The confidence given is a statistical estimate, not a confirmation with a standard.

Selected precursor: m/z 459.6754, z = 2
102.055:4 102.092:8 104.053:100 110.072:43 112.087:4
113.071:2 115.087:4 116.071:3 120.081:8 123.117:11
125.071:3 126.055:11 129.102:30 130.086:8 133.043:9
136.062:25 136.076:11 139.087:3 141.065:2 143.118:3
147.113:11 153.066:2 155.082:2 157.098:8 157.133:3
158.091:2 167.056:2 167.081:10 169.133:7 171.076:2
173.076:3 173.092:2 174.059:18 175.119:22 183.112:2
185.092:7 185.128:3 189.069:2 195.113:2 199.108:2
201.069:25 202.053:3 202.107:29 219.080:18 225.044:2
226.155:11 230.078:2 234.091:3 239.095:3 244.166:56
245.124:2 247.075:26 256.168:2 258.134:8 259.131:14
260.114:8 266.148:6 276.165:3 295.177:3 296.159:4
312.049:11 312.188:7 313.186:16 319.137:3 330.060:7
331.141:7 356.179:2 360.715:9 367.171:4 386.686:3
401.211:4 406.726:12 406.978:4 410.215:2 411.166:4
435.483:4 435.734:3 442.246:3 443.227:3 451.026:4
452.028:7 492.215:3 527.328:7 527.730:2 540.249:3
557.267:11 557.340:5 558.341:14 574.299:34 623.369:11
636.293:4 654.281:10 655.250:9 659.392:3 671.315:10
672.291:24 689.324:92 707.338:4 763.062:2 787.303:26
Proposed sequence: MDNFS(ph)PK
Confidence in the match: very strong, 99%
Elemental formula: C36H56N9O15PS | Monoisotopic mass: 917.3354 Da | Intensity explained: 44% | Backbone bonds with an ion: 5 of 6 | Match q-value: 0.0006 | Species: Homo sapiens | Stretches of unproven order: N3-F4
Fragment matches:
immonium M 104.05
y6-H3PO4 689.32
y2 244.17
y5-H3PO4 574.30
y1-H2O 129.10
y6 787.30
b2 247.08
a2 219.08
y3-H3PO4 313.19
y1 147.11
y2-H2O 226.16
y5-NH3 655.25
y1-NH3 130.09
immonium F 120.08
y3 411.17

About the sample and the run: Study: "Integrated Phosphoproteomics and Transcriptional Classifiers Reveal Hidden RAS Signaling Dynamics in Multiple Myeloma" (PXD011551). Source species: Homo sapiens. Sample conditions: health: multiple myeloma; strain: MM.1S; extract: phosphopeptide enrichment (Fe3+-IMAC). Proteins were digested with trypsin. Measured on Q Exactive Plus (HCD).